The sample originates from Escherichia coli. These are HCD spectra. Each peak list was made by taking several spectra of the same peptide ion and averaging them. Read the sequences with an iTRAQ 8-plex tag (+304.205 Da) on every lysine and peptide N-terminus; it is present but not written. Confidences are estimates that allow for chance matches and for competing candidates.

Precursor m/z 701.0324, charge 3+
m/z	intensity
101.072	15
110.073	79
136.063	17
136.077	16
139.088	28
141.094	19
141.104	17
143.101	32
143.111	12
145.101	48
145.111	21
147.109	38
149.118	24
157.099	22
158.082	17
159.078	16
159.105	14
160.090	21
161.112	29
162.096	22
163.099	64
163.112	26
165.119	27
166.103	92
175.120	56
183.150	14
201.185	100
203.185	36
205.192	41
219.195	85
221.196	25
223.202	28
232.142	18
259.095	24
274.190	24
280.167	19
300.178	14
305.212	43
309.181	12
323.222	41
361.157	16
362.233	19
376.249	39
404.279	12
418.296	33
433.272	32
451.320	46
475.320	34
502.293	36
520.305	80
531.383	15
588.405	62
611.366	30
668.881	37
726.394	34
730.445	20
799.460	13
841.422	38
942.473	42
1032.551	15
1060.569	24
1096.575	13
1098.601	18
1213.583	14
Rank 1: GASPLSAGDVTN(deam)DLSHVR
Chance of being right: 99%
Molecular formula: C81[13C]7H145N26[15N]O32; Calculated monoisotopic mass: 2100.0754 Da; Intensity explained: 29%; Bond coverage: 12 of 17; Species: Escherichia coli; Order taken from the database: P4-L5, S6-A7, G8-D9, L14-H16
Assignments: 520.31 b3, 110.07 H immonium, 175.12 y1, 305.21 whole tag, 942.47 y8, 841.42 y7, 502.29 b3-H2O, 726.39 y6, 433.27 b2, 611.37 y5, 1060.57 b9, 274.19 y2, 730.45 b5, 362.23 b1, 1213.58 y11, 799.46 b6-H2O